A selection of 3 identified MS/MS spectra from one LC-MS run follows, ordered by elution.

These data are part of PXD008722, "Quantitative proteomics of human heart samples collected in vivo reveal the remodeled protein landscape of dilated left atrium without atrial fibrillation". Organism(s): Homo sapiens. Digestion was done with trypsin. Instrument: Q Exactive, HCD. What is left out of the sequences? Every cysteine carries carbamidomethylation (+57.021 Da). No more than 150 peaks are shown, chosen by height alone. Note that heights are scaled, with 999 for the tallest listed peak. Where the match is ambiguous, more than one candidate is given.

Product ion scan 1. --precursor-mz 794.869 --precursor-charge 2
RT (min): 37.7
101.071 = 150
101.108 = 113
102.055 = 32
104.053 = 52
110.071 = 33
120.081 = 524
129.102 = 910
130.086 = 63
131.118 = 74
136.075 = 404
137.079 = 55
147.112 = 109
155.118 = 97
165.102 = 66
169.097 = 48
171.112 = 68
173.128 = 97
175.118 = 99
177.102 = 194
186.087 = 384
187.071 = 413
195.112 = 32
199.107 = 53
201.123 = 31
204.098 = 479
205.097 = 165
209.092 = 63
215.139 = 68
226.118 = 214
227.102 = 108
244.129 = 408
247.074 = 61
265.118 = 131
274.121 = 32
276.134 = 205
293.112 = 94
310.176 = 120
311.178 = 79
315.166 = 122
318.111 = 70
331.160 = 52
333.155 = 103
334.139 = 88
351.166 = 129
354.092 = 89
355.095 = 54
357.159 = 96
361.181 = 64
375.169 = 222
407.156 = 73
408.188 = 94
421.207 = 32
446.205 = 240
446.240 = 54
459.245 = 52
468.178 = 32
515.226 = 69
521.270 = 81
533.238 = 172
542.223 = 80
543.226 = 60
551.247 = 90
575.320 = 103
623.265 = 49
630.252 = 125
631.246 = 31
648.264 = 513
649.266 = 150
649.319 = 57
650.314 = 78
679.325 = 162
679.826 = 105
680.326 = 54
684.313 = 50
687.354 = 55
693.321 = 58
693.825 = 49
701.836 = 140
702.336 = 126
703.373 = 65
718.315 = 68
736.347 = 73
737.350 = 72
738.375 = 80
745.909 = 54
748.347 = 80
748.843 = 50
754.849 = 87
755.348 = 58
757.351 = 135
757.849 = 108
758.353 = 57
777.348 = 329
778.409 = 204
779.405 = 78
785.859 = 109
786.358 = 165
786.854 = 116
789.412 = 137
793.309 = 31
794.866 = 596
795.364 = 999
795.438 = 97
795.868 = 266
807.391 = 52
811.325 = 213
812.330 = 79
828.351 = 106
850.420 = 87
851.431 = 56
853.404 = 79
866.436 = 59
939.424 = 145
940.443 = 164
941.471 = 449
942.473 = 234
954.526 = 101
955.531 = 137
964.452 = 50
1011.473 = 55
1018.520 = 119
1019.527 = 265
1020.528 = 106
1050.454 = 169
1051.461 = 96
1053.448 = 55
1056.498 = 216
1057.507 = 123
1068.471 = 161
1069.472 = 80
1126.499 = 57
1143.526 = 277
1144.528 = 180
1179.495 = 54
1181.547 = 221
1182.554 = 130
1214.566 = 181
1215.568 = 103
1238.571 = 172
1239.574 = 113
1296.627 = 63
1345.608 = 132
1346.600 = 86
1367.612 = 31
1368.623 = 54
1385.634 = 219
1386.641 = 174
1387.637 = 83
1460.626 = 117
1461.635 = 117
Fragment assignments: 795.364 precursor²⁺ iso1, 794.866 precursor²⁺, 120.081 immonium F, 648.264 b(6), 204.098 y(2), 941.471 y(8), 187.071 y(2)-NH3, 244.129 b(2), 136.075 immonium Y, 186.087 y(2)-H2O, 1143.526 y(10), 795.868 precursor²⁺ iso2, 446.205 b(4), 942.473 y(8) iso1, 375.169 b(3), 1181.547 b(10), 1385.634 b(12), 1056.498 y(9), 226.118 b(2)-H2O, 811.325 b(7), 276.134 int(FQ), 778.409 y(7), 177.102 int(GF-CO), 1214.566 y(11), 1144.528 y(10) iso1, 1386.641 b(12) iso1, 1238.571 b(11), 533.238 b(5), 1050.454 b(9)-H2O, 205.097 int(GF), 786.358 precursor-NH3²⁺, 1068.471 b(9), 101.071 immonium Q, 649.266 b(6) iso1, 939.424 b(8), 757.351 b(13)²⁺, 1345.608 y(12), 1182.554 b(10) iso1, 351.166 y(3), 630.252 b(6)-H2O, 1057.507 y(9) iso1, 1460.626 y(13), 1461.635 y(13) iso1, 786.854 precursor-NH3²⁺ iso1, 1239.574 b(11) iso1, 101.108 a(1), 785.859 precursor-H2O²⁺, 757.849 b(13)²⁺ iso1, 227.102 b(2)-NH3, 333.155 y(3)-H2O, 1215.568 y(11) iso1, 357.159 b(3)-H2O, 1051.461 b(9)-H2O iso1, 408.188 y(4), 334.139 y(3)-NH3, 1346.600 y(12) iso1, 1387.637 b(12) iso2, 521.270 y(5), 748.347 b(13)-H2O²⁺, 1069.472 b(9) iso1, 812.330 b(7) iso1, 650.314 y(6), 779.405 y(7) iso1, 318.111 int(DMA), 515.226 b(5)-H2O, 171.112 int(LG), 247.074 int(DM), 693.321 b(12)²⁺, 758.353 b(13)²⁺ iso2, 1126.499 y(10)-NH3, 137.079 immonium Y iso1, 446.240 int(LGFQ), 1368.623 b(12)-NH3, 104.053 immonium M, 748.843 b(13)-H2O²⁺ iso1, 684.313 b(12)-H2O²⁺, 693.825 b(12)²⁺ iso1, 421.207 int(YKE), 102.055 immonium E
Peptide matches:
* KDMASN[Deamidated]YKELGFQG - 99%
PTMs: deamidation on N6
Share of listed intensity explained: 67%
Cleavages seen: 13 of 13

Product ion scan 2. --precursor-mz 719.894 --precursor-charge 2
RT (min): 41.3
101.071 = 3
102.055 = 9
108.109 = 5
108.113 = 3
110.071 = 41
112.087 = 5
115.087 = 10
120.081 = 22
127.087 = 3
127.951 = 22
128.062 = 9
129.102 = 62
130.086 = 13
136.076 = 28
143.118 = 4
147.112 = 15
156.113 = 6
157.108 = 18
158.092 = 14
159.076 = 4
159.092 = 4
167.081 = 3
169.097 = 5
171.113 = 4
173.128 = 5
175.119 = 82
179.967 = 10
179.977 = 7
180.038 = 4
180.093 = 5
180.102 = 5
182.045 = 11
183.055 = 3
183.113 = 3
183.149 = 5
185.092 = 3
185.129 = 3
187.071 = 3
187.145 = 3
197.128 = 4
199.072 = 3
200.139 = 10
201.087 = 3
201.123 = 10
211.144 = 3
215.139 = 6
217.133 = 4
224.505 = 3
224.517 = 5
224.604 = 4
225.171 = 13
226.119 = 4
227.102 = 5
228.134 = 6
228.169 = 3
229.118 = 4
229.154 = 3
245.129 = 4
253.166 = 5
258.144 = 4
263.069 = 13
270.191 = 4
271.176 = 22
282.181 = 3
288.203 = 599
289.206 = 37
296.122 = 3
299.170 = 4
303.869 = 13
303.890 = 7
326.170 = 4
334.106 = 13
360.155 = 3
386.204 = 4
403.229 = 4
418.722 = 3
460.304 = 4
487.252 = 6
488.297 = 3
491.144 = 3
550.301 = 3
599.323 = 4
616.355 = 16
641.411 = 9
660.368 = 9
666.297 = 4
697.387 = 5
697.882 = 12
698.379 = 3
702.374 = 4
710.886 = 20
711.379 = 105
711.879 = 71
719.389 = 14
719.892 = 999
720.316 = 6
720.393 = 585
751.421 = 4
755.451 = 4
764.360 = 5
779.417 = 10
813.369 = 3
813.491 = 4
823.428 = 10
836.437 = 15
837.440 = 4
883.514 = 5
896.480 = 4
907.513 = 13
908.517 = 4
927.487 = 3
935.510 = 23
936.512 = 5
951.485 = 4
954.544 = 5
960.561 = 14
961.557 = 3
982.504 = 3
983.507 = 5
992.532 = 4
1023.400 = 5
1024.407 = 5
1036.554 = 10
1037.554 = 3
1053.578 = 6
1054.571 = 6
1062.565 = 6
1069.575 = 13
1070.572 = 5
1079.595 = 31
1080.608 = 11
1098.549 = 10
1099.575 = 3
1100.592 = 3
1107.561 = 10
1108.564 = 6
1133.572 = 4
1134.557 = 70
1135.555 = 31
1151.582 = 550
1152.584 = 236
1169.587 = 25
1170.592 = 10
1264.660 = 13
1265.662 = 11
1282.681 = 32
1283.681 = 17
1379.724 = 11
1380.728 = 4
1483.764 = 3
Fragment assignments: 719.892 precursor²⁺, 288.203 y(2), 720.393 precursor²⁺ iso1, 1151.582 b(10), 1152.584 b(10) iso1, 711.379 precursor-NH3²⁺, 175.119 y(1), 711.879 precursor-NH3²⁺ iso1, 1134.557 b(10)-NH3, 289.206 y(2) iso1, 1282.681 y(11), 1135.555 b(10)-NH3 iso1, 136.076 immonium Y, 1169.587 y(10), 935.510 b(8), 271.176 y(2)-NH3, 120.081 immonium F, 710.886 precursor-H2O²⁺, 157.108 y(1)-H2O, 1283.681 y(11) iso1, 616.355 b(5), 836.437 b(7), 158.092 y(1)-NH3, 907.513 a(8), 1264.660 b(11), 1265.662 b(11) iso1, 1170.592 y(10) iso1, 201.123 int(VT), 823.428 y(7), 1036.554 b(9), 1098.549 y(9), 779.417 b(6), 660.368 y(6), 487.252 y(4)-NH3, 112.087 immonium R-NH3, 173.128 int(VT-CO), 253.166 b(2)-NH3, 936.512 b(8) iso1, 951.485 y(8), 258.144 int(GVT), 837.440 b(7) iso1, 751.421 a(6), 229.118 int(DL), 386.204 y(3)-NH3, 1133.572 b(10)-H2O, 460.304 a(4), 270.191 b(2), 403.229 y(3), 908.517 a(8) iso1, 599.323 b(5)-NH3, 488.297 b(4), 418.722 b(7)²⁺, 101.071 immonium Q, 183.113 int(VT-H2O), 1037.554 b(9) iso1, 185.129 int(IA)
Peptide matches:
* RIAFQYGVTDLR - 99%
PTMs: none
Share of listed intensity explained: 85%
Cleavages seen: 11 of 11

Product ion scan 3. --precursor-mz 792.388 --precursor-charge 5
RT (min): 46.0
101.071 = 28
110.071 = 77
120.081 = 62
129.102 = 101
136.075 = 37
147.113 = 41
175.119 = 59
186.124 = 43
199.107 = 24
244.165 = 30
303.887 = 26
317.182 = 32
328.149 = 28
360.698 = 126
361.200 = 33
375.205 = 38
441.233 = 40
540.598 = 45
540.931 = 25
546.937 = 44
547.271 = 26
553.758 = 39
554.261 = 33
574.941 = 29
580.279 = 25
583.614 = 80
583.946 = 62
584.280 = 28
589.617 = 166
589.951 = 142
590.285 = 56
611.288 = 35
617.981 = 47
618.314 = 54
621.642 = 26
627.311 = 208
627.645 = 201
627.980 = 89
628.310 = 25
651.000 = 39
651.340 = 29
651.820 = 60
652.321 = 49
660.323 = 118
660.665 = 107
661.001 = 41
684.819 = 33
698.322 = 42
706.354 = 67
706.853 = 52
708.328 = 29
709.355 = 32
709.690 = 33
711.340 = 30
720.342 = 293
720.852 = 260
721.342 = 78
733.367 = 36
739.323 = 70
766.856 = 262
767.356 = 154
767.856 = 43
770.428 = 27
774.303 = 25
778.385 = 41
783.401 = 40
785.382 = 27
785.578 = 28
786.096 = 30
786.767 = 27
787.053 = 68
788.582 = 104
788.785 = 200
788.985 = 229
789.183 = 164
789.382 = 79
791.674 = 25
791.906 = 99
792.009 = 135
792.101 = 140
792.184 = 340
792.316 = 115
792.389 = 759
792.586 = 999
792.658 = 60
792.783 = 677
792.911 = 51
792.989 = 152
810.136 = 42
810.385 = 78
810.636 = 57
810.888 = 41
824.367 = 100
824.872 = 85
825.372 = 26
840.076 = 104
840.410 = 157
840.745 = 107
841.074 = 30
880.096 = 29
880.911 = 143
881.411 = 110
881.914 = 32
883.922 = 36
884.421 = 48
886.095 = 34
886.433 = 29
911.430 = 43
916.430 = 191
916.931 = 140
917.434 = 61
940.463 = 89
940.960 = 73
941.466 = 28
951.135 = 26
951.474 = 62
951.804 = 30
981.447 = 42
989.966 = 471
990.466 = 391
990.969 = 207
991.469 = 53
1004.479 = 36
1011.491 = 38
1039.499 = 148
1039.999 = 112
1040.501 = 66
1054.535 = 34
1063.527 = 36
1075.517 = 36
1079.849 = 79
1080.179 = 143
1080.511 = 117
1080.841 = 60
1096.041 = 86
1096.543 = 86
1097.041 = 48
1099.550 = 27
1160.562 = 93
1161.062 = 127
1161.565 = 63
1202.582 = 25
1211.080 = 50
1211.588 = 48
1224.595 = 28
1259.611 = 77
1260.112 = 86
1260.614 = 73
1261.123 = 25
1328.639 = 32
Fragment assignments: 792.586 precursor⁵⁺ iso2, 792.389 precursor⁵⁺ iso1, 792.783 precursor⁵⁺ iso3, 989.966 y(16)²⁺, 990.466 y(16)²⁺ iso1, 792.184 precursor⁵⁺, 766.856 y(12)²⁺, 788.985 precursor-NH3⁵⁺ iso1, 627.311 b(17)³⁺, 990.969 y(16)²⁺ iso2, 627.645 b(17)³⁺ iso1, 788.785 precursor-NH3⁵⁺, 916.430 y(15)²⁺, 589.617 b(16)³⁺, 789.183 precursor-NH3⁵⁺ iso2, 840.410 y(21)³⁺ iso1, 767.356 y(12)²⁺ iso1, 1039.499 y(17)²⁺, 1080.179 y(27)³⁺ iso1, 880.911 y(14)²⁺, 589.951 b(16)³⁺ iso1, 916.931 y(15)²⁺ iso1, 1161.062 y(19)²⁺ iso1, 360.698 b(7)²⁺, 1080.511 y(27)³⁺ iso2, 1039.999 y(17)²⁺ iso1, 881.411 y(14)²⁺ iso1, 840.745 y(21)³⁺ iso2, 840.076 y(21)³⁺, 788.582 precursor-H2O⁵⁺, 824.367 y(13)²⁺, 1160.562 y(19)²⁺, 940.463 b(17)²⁺, 627.980 b(17)³⁺ iso2, 1096.543 y(18)²⁺ iso1, 1260.112 y(21)²⁺ iso1, 1096.041 y(18)²⁺, 824.872 y(13)²⁺ iso1, 1079.849 y(27)³⁺, 789.382 precursor-NH3⁵⁺ iso3, 110.071 immonium H, 1259.611 y(21)²⁺, 1260.614 y(21)²⁺ iso2, 940.960 b(17)²⁺ iso1, 1040.501 y(17)²⁺ iso2, 1161.565 y(19)²⁺ iso2, 951.474 y(24)³⁺ iso1, 120.081 immonium F, 917.434 y(15)²⁺ iso2, 651.820 b(12)²⁺, 1080.841 y(27)³⁺ iso3, 175.119 y(1), 590.285 b(16)³⁺ iso2, 991.469 y(16)²⁺ iso3, 1211.080 y(20)²⁺, 652.321 b(12)²⁺ iso1, 1097.041 y(18)²⁺ iso2, 884.421 b(16)²⁺ iso1, 1211.588 y(20)²⁺ iso1, 186.124 int(GK), 767.856 y(12)²⁺ iso2, 981.447 y(16)-NH3²⁺, 698.322 y(11)²⁺, 441.233 int(PTEL), 553.758 b(10)²⁺, 1004.479 y(25)³⁺, 1063.527 b(19)²⁺, 883.922 b(16)²⁺, 611.288 y(15)³⁺, 1054.535 b(19)-H2O²⁺, 709.690 b(19)³⁺ iso1, 554.261 b(10)²⁺ iso1, 361.200 b(7)²⁺ iso1, 881.914 y(14)²⁺ iso2, 709.355 b(19)³⁺, 951.804 y(24)³⁺ iso2, 711.340 b(13)-H2O²⁺, 841.074 y(21)³⁺ iso3, 708.328 y(5), 101.071 immonium Q, 328.149 int(PTE), 941.466 b(17)²⁺ iso2, 951.135 y(24)³⁺, 825.372 y(13)²⁺ iso2, 1202.582 y(20)-NH3²⁺, 1261.123 y(21)²⁺ iso3, 628.310 b(17)³⁺ iso3, 199.107 int(PT)
Peptide matches:
* SPGRHGKPECPVHPTELVFALDHSRDVTEQEFER as its M+1 isotope - 99%
PTMs: only the fixed ones
Share of listed intensity explained: 74%
Cleavages seen: 17 of 33